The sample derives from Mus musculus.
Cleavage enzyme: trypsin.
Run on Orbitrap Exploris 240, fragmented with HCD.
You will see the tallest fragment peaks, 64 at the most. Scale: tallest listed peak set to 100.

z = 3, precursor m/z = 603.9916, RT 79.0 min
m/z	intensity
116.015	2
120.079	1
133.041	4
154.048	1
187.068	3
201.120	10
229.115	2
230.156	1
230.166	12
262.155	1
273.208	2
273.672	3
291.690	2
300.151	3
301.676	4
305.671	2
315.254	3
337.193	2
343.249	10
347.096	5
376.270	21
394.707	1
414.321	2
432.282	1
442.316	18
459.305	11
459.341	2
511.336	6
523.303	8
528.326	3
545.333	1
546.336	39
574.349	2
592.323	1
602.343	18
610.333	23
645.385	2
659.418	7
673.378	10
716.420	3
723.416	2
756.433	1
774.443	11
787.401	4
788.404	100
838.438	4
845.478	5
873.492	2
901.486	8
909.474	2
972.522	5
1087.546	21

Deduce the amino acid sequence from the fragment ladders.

Neutral mass 1808.953 Da (precursor m/z 603.9916, 3+).

Starting from water plus a proton (19.018), the y series reads from the C-terminus:
y1 376.270: +357.252 = K(+229.16)
y2 523.303: +147.033 = M(+15.99)
y3 610.333: +87.030 = S
y4 723.416: +113.083 = L/I
y5 838.438: +115.022 = D
y6 909.474: +71.036 = A
Going from the last y ion to the whole peptide (MH+): 900.49 = a gap, not read here

The b ions, taken from the N-terminus, build up from a proton (1.007):
b1 343.249: +342.242 = L/I with the terminal +229.16
b2 442.316: +99.067 = V
b3 602.343: +160.027 = C(+57.02)
b4 673.378: +71.035 = A
b5 788.404: +115.026 = D
b6 901.486: +113.082 = L/I
b7 972.522: +71.036 = A
b8 1087.546: +115.024 = D

The peptide that matches is (+229.16)-LVC(+57.02)ADIADISM(+15.99)K(+229.16), with a calculated mass of 1808.978 Da. The steps do not tell L from I, so the letters chosen there are not shown by the ladders.

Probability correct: 99%
Fragment ions: Imm-C(cam) at 133.04; int AD at 187.07; int IS at 201.12; int DI at 229.12; y2-CH4SO++ at 230.16; tag ion at 230.17; y2++ at 262.16; y3-CH4SO++ at 273.67; int ADI at 300.15; y3++ at 305.67; a1+ at 315.25; b1+ at 343.25; int C(+57.02)AD at 347.10; y1+ at 376.27; a2+ at 414.32; b2+ at 442.32; y2-CH4SO+ at 459.31; y2+ at 523.30; y3-CH4SO+ at 546.34; a3+ at 574.35; y3-H2O+ at 592.32; b3+ at 602.34; y3+ at 610.33; a4+ at 645.39; y4-CH4SO+ at 659.42; b4+ at 673.38; y4+ at 723.42; y5-CH4SO+ at 774.44; b5+ at 788.40; y5+ at 838.44; y6-CH4SO+ at 845.48; a6+ at 873.49; b6+ at 901.49; y6+ at 909.47; b7+ at 972.52; b8+ at 1087.55